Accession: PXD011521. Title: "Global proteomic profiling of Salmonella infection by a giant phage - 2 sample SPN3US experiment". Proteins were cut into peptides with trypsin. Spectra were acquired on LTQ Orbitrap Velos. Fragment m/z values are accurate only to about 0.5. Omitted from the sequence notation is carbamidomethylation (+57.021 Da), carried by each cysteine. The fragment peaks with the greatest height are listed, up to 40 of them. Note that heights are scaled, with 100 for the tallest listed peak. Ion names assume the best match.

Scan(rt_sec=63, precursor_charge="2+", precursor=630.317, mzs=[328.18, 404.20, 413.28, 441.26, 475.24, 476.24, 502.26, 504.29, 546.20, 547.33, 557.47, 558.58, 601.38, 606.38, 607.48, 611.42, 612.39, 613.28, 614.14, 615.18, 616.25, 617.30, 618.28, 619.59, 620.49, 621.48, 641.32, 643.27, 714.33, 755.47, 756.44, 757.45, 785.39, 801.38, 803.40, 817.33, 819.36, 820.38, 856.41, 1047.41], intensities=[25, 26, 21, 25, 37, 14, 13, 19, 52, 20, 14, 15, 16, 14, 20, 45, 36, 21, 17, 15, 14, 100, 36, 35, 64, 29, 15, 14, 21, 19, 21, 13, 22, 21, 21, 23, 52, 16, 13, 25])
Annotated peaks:
- 328.18: b3
- 404.20: y3
- 413.28: a4
- 441.26: b4
- 475.24: y4
- 476.24: y4 isotope
- 546.20: y5
- 547.33: y5 isotope
- 617.30: y6
- 618.28: y6 isotope
- 643.27: b5
- 714.33: b6
- 785.39: b7
- 801.38: y7-H2O
- 819.36: y7
- 820.38: y7 isotope
- 856.41: b8
- 1047.41: y9
Candidate: VIDIW(+15.99)AAANDR (90%)
Theoretical neutral mass: 1258.6306 Da
Explained intensity: 52%
Order taken from the database: V1-I2, N9-R11